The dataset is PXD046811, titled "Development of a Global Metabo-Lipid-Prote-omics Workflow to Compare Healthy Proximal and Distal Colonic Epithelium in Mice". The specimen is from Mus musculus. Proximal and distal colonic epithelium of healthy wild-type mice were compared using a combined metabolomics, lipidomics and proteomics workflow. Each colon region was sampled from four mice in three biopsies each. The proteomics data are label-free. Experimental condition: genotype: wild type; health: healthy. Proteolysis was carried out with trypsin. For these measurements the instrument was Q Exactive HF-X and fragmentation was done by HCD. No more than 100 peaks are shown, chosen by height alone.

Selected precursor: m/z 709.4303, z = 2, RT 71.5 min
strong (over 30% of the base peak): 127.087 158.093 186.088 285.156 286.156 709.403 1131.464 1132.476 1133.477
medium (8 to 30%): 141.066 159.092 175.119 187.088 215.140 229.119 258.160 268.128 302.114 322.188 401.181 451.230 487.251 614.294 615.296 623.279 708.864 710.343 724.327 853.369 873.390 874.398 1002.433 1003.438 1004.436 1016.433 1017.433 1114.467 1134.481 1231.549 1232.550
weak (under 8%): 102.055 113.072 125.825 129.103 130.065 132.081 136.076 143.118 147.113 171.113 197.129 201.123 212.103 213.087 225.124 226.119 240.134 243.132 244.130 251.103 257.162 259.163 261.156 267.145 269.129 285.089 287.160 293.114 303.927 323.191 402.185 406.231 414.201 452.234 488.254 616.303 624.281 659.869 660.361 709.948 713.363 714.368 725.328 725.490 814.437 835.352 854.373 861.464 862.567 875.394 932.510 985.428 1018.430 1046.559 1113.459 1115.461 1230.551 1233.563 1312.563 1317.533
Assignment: SGVALQHGPVVLLK
Assignment confidence: high
Monoisotopic mass: 1416.8453 Da
Precursor mass error: +0.5 ppm
Backbone bonds with an ion: 3 of 13
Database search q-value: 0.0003
From protein: Epididymis-specific alpha-mannosidase (Man2b2, O54782)
Ions assigned: 129.103 -> y1-18 | 147.113 -> y1 | 226.119 -> b3-18 | 244.130 -> b3 | 725.490 -> y7
Likely co-fragmented peptide: NAVEEC[Carbamidomethyl]VYEFR, 2+, precursor 708.31. Ions: 175.119 -> y1 | 186.088 -> b2 | 285.156 -> b3 | 322.188 -> y2 | 414.201 -> b4 | 451.230 -> y3 | 614.294 -> y4 | 713.363 -> y5 | 873.390 -> y6 | 1002.433 -> y7 | 1230.551 -> y9